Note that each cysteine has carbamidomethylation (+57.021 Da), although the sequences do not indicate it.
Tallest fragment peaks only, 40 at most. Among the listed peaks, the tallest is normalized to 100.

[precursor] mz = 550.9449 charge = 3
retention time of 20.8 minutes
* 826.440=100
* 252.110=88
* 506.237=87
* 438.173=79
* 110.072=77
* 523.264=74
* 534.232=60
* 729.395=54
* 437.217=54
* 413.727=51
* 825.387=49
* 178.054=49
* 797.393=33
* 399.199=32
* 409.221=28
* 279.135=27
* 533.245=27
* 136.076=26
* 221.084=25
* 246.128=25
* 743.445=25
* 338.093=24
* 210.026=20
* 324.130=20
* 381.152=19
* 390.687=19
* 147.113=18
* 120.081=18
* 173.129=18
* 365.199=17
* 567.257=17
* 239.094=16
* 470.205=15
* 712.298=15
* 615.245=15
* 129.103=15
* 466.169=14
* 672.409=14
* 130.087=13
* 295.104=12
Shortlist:
- GNGDRDPLPPGWEIK, probability 85%
Mods: none
Error: -2.0 ppm
Backbone bonds with an ion: 6 of 14
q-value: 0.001
From protein: BAG family molecular chaperone regulator 3 (BAG3, O95817)
Species: Homo sapiens
Observed mass: 1649.813 Da
Stretches of unproven order: N2-D6, P10-I14
Identified fragments:
129.10  y1-H2O
130.09  y1-NH3
147.11  y1
365.20  y6 2+
413.73  y7 2+
470.21  int. PGWE
567.26  int. PPGWE
615.25  b6
712.30  b7
729.40  y6
797.39  y14 2+
825.39  b8
826.44  y7

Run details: Taxonomy: Homo sapiens. Sample details: strain: HEK293; material: cells; genotype: BAG3-FLAG + empty Myc vector; extract: anti-FLAG immunoprecipitate, BAG3 gel band, trypsin digest. Peptides were produced with trypsin as the protease. Instrument: Q Exactive; fragmentation: HCD.